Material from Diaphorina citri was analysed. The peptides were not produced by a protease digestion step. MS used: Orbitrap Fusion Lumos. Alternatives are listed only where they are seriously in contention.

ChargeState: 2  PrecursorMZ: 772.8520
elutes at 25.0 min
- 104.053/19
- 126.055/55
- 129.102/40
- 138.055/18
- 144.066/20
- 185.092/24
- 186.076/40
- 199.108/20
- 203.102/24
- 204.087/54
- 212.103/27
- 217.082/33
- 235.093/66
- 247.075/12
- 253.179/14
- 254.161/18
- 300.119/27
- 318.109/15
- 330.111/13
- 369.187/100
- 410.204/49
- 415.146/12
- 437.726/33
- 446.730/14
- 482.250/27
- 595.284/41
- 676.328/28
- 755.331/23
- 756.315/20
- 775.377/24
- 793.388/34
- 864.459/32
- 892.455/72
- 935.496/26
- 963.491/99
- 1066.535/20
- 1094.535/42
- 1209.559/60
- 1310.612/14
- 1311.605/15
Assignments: 235.093 -> y2 +TD, 254.161 -> b2 +RP, 369.187 -> b3 +D, 595.284 -> b5 +PE, 793.388 -> b7 +PT, 892.455 -> b8 +V, 446.730 -> b8++, 963.491 -> b9 +A, 482.250 -> b9++, 1094.535 -> b10 +M, 1209.559 -> b11 +D, 1310.612 -> b12 +T, 217.082 -> y2-H2O, 775.377 -> b7-H2O, 437.726 -> b8-H2O++, 864.459 -> a8, 935.496 -> a9, 1066.535 -> a10, 185.092 -> internal TT-H2O, 199.108 -> internal PT, 203.102 -> internal TT, 247.075 -> internal MD, 104.053 -> immonium M, 1311.605 -> b12 iso1
Matches:
* RPDPEPTVAMDTTD [almost certain, 99%]
Modifications: none
Chemical formula: C63H101N17O26S
Calculated monoisotopic mass: 1543.6824 Da
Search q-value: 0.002
Organism: Diaphorina citri
Measured neutral mass: 1543.689 Da
Order taken from the database: R1-P2, P4-E5, P6-T7, T13-D14